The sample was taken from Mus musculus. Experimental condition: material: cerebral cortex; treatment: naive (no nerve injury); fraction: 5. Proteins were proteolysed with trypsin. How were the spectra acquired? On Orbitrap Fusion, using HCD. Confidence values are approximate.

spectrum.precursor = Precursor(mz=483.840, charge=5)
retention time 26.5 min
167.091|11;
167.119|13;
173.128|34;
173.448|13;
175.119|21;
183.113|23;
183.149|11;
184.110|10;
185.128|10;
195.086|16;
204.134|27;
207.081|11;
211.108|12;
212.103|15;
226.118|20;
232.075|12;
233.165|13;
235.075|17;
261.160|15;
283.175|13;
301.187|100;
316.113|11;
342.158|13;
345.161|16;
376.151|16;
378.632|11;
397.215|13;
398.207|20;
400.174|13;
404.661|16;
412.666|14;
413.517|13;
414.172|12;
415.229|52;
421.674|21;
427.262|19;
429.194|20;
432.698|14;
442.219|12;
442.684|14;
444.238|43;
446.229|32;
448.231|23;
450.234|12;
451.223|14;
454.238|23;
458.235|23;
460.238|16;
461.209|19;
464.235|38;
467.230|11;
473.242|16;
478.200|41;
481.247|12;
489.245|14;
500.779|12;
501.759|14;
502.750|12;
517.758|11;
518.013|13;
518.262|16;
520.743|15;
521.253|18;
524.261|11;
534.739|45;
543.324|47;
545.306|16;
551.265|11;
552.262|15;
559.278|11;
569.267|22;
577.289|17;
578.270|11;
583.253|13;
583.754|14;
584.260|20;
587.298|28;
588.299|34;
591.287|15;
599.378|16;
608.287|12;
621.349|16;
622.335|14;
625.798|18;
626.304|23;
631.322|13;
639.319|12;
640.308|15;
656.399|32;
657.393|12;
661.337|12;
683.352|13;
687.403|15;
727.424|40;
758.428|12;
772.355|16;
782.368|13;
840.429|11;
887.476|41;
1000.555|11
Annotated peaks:
ion	m/z
y2 +GK	204.134
y3 +P	301.187
y4 +N	415.229
y5 +K	543.324
y6 +L	656.399
y8 +C[Carbamidomethyl]A	887.476
y8^2+	444.238
y9 +I	1000.555
y9^2+	500.779
y12^2+ +GAL	621.349
b2 +M[Oxidation]S	235.075
b6^2+	345.161
y3-18	283.175
y4-18	397.215
y4-17	398.207
a2	207.081
int FGH	342.158
Assignment: M[Oxidation]SIFGHSM[Oxidation]GGHGALIC[Carbamidomethyl]ALKNPGK [fairly high]
Calculated mass: 2414.1657 Da
Intensity explained: 26%
Backbone bonds with an ion: 10 of 22
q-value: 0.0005
Species: Mus musculus
Precursor neutral mass: 2414.164 Da